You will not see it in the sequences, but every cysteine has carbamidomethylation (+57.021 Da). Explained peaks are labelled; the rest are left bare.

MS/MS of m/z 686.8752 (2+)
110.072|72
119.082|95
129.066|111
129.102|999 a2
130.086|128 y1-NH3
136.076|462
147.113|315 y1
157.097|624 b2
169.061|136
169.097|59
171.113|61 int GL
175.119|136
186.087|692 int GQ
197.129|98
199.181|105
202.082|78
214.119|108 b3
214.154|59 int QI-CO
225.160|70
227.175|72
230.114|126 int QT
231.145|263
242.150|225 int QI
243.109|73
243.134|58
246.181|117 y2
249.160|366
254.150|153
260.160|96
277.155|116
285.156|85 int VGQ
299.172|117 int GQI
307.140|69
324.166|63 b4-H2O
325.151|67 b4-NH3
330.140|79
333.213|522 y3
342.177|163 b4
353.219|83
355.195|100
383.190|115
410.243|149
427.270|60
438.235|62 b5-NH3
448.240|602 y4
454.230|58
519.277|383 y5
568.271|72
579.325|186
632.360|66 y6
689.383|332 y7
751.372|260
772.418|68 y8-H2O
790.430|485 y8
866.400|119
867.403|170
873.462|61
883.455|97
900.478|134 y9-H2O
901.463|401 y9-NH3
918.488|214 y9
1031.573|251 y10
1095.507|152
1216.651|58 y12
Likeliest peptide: GVGQIQTGLAN(deam)SVK (prob. 0.99)
Mods: deamidation on N11
Monoisotopic mass: 1371.7358 Da
Explained intensity: 63%
Cleavages seen: 12 of 13
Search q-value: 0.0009
Neutral mass: 1371.736 Da

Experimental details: The study's record names Spodoptera frugiperda and Trichoplusia ni. Protease: trypsin. Peaks come from MaxQuant's processed lists, in which most multiply charged fragments are given as 1+.